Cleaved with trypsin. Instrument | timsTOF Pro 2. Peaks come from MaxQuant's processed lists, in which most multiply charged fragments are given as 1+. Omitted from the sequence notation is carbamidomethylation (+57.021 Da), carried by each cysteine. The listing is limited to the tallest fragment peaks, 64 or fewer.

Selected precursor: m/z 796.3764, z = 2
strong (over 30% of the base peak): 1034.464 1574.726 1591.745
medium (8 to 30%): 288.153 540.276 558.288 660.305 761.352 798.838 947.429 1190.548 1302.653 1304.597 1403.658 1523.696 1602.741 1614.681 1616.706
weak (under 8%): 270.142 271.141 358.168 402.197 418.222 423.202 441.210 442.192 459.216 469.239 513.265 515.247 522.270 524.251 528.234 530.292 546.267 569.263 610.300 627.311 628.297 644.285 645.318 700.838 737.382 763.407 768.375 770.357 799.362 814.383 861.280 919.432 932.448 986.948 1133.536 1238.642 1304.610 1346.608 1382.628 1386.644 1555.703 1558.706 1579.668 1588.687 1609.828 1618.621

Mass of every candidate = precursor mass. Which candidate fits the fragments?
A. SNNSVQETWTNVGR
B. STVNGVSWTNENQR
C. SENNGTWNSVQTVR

B, that is, STVNGVSWTNENQR.

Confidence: 0.99
Ions assigned: y4 at 546.267, y5 at 660.305, y6 at 761.352, y7 at 947.429, y8 at 1034.464, y9 at 1133.536, y10 at 1190.548, y11 at 1304.597, y12 at 1403.658, b3 at 288.153, b4 at 402.197, b5 at 459.216, b6 at 558.288, b7 at 645.318, b9 at 932.448, y11-NH3 2+ at 644.285, y12-NH3 at 1386.644, b3-H2O at 270.142, b5-H2O at 441.210, b5-NH3 at 442.192, b6-H2O at 540.276, b7-H2O at 627.311, b7-NH3 at 628.297, b8-NH3 at 814.383, a6 at 530.292, parent at 1591.745, internal VNG at 271.141, internal NGVS at 358.168